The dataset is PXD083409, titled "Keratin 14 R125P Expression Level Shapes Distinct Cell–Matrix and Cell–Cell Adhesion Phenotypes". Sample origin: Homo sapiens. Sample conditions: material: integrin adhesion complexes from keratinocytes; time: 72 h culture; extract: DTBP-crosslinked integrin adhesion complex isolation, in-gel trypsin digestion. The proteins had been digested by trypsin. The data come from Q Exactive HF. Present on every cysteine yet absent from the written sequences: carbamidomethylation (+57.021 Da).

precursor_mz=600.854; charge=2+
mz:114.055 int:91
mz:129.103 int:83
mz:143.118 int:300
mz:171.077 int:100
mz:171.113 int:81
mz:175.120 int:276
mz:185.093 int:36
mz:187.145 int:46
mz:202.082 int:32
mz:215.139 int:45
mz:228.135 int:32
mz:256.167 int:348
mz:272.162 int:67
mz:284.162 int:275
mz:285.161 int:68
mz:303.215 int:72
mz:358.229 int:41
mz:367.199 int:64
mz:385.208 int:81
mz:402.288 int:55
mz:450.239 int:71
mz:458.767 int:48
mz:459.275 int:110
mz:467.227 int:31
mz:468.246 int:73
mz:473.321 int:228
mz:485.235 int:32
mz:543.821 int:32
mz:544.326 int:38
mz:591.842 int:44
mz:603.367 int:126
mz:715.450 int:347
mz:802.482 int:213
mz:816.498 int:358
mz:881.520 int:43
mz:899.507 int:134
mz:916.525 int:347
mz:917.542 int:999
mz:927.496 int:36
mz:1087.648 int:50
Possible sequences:
1) [Acetyl]-AGITTIEAVKR (0.99)
Mods: acetylation on the N-terminus
Monoisotopic mass: 1199.6874 Da
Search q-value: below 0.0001
Neutral mass: 1199.693 Da
Stretches of unproven order: I6-E7
Peak annotations:
ion	m/z
b1	114.055
internal GI-28	143.118
b2	171.077
internal GI	171.113
y1	175.120
internal IT-28	187.145
internal IT	215.139
a3	256.167
internal GIT	272.162
b3	284.162
y2	303.215
y6(2+)	358.229
b4-18	367.199
b4	385.208
y3	402.288
y8(2+)	459.275
b5-18	468.246
y4	473.321
y10(2+)	544.326
precursor-18(2+)	591.842
y6	715.450
y7	816.498
y8	917.542
y10	1087.648